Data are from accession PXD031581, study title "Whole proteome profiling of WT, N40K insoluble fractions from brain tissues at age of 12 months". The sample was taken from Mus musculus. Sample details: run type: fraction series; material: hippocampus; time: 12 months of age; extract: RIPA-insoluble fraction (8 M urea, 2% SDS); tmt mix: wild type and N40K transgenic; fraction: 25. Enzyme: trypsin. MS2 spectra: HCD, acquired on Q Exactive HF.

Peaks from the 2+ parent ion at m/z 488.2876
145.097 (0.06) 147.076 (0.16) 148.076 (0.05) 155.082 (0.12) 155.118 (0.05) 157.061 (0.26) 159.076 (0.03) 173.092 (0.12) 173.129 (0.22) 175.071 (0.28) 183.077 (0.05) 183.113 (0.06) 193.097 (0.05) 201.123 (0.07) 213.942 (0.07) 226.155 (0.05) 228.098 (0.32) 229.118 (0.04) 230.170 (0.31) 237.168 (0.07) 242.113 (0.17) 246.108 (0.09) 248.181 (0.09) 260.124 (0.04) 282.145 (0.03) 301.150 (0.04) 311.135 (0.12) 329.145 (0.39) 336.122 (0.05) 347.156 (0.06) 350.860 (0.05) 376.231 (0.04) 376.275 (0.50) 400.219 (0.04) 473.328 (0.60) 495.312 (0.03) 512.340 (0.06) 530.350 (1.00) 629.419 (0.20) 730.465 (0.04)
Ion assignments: 376.275 y1 +K(tmt), 473.328 y2 +P, 530.350 y3 +G, 629.419 y4 +V, 730.465 y5 +T, 175.071 b2 +SS, 246.108 b3 +A, 347.156 b4 +T, 512.340 y3-H2O, 157.061 b2-H2O, 228.098 b3-H2O, 329.145 b4-H2O, 147.076 a2, 145.097 int(AT-CO), 155.082 int(GP), 159.076 int(SA), 173.092 int(AT), 173.129 int(TV-CO), 183.113 int(TV-H2O), 201.123 int(TV), 242.113 int(SAT-H2O), 260.124 int(SAT), 230.170 tag ion
Top hit: SSATVGPK(tmt)
Confidence: firm
Modifications: a TMT 6/10/11-plex tag on K8; Molecular formula: C39[13C]4H75N10[15N]O14; Mass error: +0.7 ppm; Cleavages seen: 6 of 7; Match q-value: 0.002; Protein match: Histone H2AX (H2ax, P27661); Location: 121-128; Species: Mus musculus; Neutral mass: 974.561 Da; Order not shown by the fragments: none